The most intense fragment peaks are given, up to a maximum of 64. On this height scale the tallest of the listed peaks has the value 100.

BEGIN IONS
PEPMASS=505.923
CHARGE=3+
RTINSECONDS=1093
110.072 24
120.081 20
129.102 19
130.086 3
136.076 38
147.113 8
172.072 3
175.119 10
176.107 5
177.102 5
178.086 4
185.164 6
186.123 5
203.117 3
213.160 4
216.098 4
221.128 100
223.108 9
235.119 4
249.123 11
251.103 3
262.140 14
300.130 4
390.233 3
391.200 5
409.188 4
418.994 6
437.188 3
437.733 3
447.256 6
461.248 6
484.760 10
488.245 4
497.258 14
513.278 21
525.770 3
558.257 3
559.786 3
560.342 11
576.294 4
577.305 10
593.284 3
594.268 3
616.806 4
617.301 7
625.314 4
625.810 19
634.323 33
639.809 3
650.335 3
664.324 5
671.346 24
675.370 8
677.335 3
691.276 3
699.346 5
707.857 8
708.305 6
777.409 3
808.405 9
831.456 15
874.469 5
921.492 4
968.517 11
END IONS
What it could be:
#1 TFNGQHGVDLGKDK (confident)
Calculated monoisotopic mass: 1514.7478 Da
Backbone bonds with an ion: 11 of 13
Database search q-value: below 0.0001
Observed mass: 1514.747 Da
Order taken from the database: G4-Q5, G7-V8
Fragment assignments: {"147.113": "y1", "262.140": "y2", "390.233": "y3", "447.256": "y4", "560.342": "y5", "675.370": "y6", "831.456": "y8", "968.517": "y9", "484.760": "y9^2", "577.305": "y11^2", "634.323": "y12^2", "707.857": "y13^2", "249.123": "b2", "129.102": "y1-18", "130.086": "y1-17", "625.314": "y12-18^2", "625.810": "y12-17^2", "699.346": "y13-17^2", "221.128": "a2", "172.072": "int NG", "186.123": "int GK", "300.130": "int NGQ", "437.188": "int NGQH", "110.072": "imm(H)", "120.081": "imm(F)"}

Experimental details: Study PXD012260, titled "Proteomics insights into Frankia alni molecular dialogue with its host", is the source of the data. The sample was obtained from Frankia alni ACN14a. Protein digestion was performed with trypsin. MS/MS acquired on Q Exactive.